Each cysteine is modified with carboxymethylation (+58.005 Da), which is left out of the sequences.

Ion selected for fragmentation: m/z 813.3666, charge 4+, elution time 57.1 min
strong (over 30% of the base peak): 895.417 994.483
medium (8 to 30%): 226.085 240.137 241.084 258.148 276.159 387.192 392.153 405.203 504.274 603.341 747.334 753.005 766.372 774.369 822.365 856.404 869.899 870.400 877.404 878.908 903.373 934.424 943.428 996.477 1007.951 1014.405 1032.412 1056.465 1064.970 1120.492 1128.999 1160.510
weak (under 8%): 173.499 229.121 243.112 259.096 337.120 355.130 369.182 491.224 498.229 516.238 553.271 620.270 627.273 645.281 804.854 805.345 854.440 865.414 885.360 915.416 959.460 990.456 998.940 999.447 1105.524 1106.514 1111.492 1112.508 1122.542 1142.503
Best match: EKEEEEEEKPNQGSIEENQVEM(diox)VVEEK
P(correct): 0.90
Modified residues: dioxidation on M22; Elemental formula: C132H212N34O59S; Monoisotopic mass: 3249.4355 Da; Error: +0.6 ppm; Matched intensity: 83%; Backbone bonds with an ion: 19 of 26; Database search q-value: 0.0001; Precursor neutral mass: 3249.437 Da
Annotation: internal VE = 229.121; b2-H2O = 240.137; internal EE-H2O = 241.084; internal NQ = 243.112; b2 = 258.148; internal EE = 259.096; y2 = 276.159; b3-H2O = 369.182; b3 = 387.192; internal VEM(diox) = 392.153; y3 = 405.203; internal VEM(diox)V = 491.224; b4-H2O = 498.229; y4 = 504.274; b4 = 516.238; y5 = 603.341; b5-H2O = 627.273; b5 = 645.281; b19^3+ = 753.005; y6 = 766.372; b14^2+ = 822.365; b15-H2O^2+ = 869.899; b15-NH3^2+ = 870.400; y7-H2O = 877.404; b15^2+ = 878.908; b7-H2O = 885.360; y7 = 895.417; b7 = 903.373; b16-H2O^2+ = 934.424; b16^2+ = 943.428; y8 = 994.483; b17-H2O^2+ = 998.940; b17-NH3^2+ = 999.447; b17^2+ = 1007.951; b8-H2O = 1014.405; b8 = 1032.412; b18-NH3^2+ = 1056.465; b18^2+ = 1064.970; y9-NH3 = 1105.524; b19-NH3^2+ = 1120.492; y9 = 1122.542; b19^2+ = 1128.999; b9-H2O = 1142.503; b9 = 1160.510

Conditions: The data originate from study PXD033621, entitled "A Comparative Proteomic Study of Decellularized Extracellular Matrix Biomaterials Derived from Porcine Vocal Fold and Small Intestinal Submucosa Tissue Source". This one is from Sus scrofa. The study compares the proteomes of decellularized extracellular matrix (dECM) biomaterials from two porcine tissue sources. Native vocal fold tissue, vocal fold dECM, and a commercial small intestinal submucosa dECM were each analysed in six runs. Conditions of this sample: material: small intestinal submucosa; treatment: decellularized (commercial). Digestion protease: trypsin. Instrument = Orbitrap Fusion.